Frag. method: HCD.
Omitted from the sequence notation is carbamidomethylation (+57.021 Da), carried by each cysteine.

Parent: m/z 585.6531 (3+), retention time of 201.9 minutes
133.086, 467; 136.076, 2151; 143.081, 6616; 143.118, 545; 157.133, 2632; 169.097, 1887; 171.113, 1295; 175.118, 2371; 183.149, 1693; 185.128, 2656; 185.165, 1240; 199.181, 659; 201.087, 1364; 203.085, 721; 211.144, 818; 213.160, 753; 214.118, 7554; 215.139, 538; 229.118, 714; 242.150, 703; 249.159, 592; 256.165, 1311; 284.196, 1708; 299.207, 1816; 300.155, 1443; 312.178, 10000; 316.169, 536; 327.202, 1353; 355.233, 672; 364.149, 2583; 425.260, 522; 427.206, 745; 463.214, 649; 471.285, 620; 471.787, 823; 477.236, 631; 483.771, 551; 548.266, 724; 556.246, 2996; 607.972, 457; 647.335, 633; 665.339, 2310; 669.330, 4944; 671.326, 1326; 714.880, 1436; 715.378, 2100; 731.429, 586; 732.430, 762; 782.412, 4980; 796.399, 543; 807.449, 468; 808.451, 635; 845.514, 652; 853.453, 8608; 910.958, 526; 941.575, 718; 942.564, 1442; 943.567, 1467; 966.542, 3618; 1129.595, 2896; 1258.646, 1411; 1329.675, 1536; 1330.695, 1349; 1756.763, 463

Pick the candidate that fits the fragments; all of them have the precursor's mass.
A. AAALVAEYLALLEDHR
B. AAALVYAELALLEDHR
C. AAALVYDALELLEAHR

Answer: A
For the b and y ions, the match counts are 17 for A, 15 for B and 8 for C.

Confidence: 99%
Peak labels:
y1	175.12
y2	312.18
y3	427.21
y4	556.25
y5	669.33
y6	782.41
y7	853.45
y8	966.54
y8 2+	483.77
y9	1129.60
y10	1258.65
y11	1329.68
y11 2+	665.34
y12 2+	714.88
b2	143.08
b3	214.12
b4	327.20
a4	299.21
internal VA-CO	143.12
internal AL-CO	157.13
internal VA	171.11
internal AL	185.13
internal LV-CO	185.17
internal AE	201.09
internal LV	213.16
internal AAL	256.17
internal ALV	284.20
internal VAE	300.16
internal AALV	355.23
internal AEY	364.15
internal VAEY	463.21
internal AEYL	477.24
immonium Y	136.08
y12 2+ M+1	715.38